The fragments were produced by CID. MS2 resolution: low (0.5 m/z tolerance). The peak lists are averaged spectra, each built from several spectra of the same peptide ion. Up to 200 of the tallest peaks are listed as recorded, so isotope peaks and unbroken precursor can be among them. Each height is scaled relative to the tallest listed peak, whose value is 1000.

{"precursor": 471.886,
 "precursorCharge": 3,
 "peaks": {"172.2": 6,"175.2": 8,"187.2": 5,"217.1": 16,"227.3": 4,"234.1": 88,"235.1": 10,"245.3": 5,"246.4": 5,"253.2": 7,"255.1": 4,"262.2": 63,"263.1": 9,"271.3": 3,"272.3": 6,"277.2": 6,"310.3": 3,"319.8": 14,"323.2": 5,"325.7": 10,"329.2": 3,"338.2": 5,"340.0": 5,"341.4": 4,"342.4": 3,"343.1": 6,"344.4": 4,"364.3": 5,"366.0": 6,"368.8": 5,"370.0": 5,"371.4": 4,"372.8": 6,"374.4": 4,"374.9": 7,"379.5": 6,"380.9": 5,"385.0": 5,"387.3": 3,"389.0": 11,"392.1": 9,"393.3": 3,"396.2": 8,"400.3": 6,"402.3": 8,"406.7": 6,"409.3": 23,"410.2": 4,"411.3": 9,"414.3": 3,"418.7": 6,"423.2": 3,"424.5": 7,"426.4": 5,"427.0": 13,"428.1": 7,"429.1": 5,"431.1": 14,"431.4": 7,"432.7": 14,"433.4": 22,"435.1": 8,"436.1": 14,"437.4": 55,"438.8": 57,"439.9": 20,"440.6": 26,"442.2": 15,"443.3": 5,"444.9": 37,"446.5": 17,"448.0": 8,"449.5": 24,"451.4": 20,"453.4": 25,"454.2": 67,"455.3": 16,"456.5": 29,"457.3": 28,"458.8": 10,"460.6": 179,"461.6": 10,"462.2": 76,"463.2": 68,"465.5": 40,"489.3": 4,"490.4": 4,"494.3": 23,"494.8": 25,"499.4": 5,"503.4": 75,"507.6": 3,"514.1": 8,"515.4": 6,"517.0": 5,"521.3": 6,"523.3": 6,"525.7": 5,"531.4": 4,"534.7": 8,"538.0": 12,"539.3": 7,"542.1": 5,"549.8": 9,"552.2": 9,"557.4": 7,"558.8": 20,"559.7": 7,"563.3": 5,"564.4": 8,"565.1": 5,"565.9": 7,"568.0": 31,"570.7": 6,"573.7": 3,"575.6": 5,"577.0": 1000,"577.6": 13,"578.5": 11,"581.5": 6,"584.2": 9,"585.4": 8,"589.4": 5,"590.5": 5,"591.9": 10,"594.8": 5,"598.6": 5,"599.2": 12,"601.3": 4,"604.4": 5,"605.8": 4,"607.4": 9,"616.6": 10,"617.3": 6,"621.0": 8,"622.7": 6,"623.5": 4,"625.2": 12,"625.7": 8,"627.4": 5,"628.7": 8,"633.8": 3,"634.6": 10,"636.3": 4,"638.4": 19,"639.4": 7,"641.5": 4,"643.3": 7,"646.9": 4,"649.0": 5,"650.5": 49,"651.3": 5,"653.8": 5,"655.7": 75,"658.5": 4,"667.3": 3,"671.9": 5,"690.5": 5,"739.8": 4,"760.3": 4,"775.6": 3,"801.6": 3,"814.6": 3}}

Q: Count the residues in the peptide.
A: Residues: 12.

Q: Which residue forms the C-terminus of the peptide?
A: Lysine, written K.

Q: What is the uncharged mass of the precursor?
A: Mass (neutral) 1412.636 Da, computed as (m/z − 1.00728) × 3.

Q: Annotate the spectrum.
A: y4 454.2; y8^2+ 438.8; y9^2+ +E 503.4; y10^2+ +F 577.0; y11^2+ +F 650.5; b2 +NF 262.2; b3 +F 409.3; y2 or a2 234.1; b3 iso1 410.2; y4 iso1 455.3

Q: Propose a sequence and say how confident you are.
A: NFFETHPSYGSK
Conf.: near certain, 99%
Competing matches: nothing close